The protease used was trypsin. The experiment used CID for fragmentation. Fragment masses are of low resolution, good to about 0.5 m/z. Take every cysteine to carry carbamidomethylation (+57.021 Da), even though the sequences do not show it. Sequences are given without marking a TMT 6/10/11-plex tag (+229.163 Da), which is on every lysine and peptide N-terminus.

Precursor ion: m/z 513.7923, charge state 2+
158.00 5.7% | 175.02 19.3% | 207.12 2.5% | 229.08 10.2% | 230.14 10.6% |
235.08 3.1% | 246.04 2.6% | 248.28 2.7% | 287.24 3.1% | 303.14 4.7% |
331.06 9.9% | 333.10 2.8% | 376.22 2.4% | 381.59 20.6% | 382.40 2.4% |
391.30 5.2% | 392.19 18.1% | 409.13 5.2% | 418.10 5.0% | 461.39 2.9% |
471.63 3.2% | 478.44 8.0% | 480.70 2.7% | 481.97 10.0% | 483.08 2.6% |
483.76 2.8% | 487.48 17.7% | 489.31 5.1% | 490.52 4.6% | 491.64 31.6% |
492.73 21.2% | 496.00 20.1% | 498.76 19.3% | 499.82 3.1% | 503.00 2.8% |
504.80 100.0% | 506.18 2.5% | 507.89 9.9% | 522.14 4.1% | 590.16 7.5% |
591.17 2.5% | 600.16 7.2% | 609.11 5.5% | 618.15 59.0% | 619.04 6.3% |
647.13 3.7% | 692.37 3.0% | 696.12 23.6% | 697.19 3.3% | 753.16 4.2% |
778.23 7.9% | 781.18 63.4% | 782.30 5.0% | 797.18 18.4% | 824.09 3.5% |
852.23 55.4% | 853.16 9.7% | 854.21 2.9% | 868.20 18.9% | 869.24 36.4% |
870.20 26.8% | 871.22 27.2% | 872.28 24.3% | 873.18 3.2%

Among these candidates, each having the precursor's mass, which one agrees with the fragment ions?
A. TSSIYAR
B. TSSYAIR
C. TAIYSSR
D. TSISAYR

The answer is A, TSSIYAR. b and y ions with a match: 12 for A, 8 for B, 4 for C and 10 for D.

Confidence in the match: 99%
Fragment matches: 175.02 (y1) | 246.04 (y2) | 331.06 (b1) | 409.13 (y3) | 418.10 (b2) | 504.80 (precursor-H2O++) | 522.14 (y4) | 590.16 (a4) | 600.16 (b4-H2O) | 609.11 (y5) | 618.15 (b4) | 619.04 (b4 M+1) | 696.12 (y6) | 697.19 (y6 M+1) | 781.18 (b5) | 782.30 (b5 M+1) | 852.23 (b6) | 853.16 (b6 M+1)